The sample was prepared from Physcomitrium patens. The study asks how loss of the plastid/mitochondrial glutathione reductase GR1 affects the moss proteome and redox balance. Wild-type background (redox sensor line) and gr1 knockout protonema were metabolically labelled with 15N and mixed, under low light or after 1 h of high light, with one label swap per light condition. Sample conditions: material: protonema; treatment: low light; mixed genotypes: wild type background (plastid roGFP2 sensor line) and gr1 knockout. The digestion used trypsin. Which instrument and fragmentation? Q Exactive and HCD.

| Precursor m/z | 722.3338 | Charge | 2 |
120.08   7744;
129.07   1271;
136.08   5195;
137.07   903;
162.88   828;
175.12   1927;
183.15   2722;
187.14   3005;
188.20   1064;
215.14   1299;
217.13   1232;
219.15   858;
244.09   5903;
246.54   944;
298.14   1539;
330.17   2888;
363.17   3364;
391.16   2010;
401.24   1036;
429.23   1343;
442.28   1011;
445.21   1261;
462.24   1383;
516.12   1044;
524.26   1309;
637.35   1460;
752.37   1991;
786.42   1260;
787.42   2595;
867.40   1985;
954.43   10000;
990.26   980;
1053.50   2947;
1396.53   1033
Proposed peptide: AGDFVSDDIWYR - very high, 99%
Modified residues: none; Chemical formula: C66H90N16O21; Cleavages seen: 9 of 11; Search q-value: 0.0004; Neutral mass: 1442.653 Da
Peak identities: 954.43 is y7, 120.08 is imm. F, 244.09 is b3, 136.08 is imm. Y, 363.17 is a4, 1053.50 is y8, 391.16 is b4, 752.37 is y5, 867.40 is y6, 175.12 is y1, 637.35 is y4, 524.26 is y3, 129.07 is b2